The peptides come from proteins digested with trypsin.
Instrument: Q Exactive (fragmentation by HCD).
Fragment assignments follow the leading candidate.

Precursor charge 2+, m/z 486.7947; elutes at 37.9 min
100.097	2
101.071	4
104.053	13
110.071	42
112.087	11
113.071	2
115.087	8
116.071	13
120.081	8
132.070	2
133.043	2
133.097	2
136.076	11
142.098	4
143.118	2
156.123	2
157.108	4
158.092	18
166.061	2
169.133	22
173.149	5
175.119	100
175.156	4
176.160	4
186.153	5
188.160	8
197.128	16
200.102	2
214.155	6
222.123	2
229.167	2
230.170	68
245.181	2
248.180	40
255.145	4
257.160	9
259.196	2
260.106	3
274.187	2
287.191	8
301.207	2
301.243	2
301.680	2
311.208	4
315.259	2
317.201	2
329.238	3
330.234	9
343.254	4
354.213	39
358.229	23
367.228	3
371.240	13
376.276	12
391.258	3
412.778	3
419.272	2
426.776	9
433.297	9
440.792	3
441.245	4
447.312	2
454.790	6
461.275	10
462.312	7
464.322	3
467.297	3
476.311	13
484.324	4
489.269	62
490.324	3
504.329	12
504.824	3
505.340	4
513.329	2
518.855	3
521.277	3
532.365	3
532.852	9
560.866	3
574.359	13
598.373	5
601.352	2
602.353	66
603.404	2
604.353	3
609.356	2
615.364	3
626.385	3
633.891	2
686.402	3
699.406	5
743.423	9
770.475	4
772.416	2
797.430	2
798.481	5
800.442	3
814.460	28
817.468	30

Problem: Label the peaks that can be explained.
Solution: 175.119 -> y(1) +R, 274.187 -> y(2) +V, 371.240 -> y(3) +P, 484.324 -> y(4) +L, 615.364 -> y(5) +M, 686.402 -> y(6) +A, 287.191 -> b(1) +(+229.16)-G, 358.229 -> b(2) +A, 489.269 -> b(3) +M, 602.353 -> b(4) +L, 699.406 -> b(5) +P, 798.481 -> b(6) +V, 157.108 -> y(1)-H2O, 158.092 -> y(1)-NH3, 257.160 -> y(2)-NH3, 354.213 -> y(3)-NH3, 467.297 -> y(4)-NH3, 259.196 -> a(1), 330.234 -> a(2), 461.275 -> a(3), 574.359 -> a(4), 770.475 -> a(6), 169.133 -> int PV-CO, 197.128 -> int PV, 104.053 -> Imm-M, 112.087 -> Imm-R-NH3, 230.170 -> cleaved tag

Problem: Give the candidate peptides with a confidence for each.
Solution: (+229.16)-GAMLPVR - confident, 99%

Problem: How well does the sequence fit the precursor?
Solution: Theory gives m/z 486.7967; the error is then -4.2 ppm.